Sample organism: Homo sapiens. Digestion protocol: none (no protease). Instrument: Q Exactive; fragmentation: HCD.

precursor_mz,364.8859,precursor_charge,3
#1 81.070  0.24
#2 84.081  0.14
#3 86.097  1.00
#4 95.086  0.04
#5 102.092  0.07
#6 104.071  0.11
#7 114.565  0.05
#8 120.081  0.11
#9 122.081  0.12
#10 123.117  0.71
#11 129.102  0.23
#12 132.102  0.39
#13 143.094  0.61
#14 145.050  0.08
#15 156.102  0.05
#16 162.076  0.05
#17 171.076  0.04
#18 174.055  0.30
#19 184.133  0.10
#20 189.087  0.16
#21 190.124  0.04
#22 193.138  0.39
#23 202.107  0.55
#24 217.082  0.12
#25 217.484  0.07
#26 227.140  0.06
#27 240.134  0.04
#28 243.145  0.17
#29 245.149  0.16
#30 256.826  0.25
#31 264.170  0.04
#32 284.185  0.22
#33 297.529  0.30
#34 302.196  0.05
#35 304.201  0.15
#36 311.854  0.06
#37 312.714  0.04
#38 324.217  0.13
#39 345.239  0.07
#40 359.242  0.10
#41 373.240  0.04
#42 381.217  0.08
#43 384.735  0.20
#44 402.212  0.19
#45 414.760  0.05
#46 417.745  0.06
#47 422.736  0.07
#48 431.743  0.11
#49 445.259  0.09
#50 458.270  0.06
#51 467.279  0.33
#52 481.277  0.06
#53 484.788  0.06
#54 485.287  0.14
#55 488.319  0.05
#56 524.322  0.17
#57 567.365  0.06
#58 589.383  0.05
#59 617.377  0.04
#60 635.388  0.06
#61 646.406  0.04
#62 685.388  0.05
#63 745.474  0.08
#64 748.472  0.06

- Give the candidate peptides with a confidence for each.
  SEKLFRTVL - high, 99%

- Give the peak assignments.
  86.097 [imm L/I], 132.102 [y1], 189.087 [a2], 84.081 [imm K-NH3], 217.082 [b2], 431.743 [b7^2+], 120.081 [imm F], 381.217 [b6^2+], 422.736 [b7-H2O^2+], 635.388 [y5], 481.277 [b8^2+], 748.472 [y6], 488.319 [y4], 617.377 [y5-H2O]

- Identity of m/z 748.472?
  m/z 748.472 is identified as y6, representing the last 6 residues (LFRTVL), charge 1+.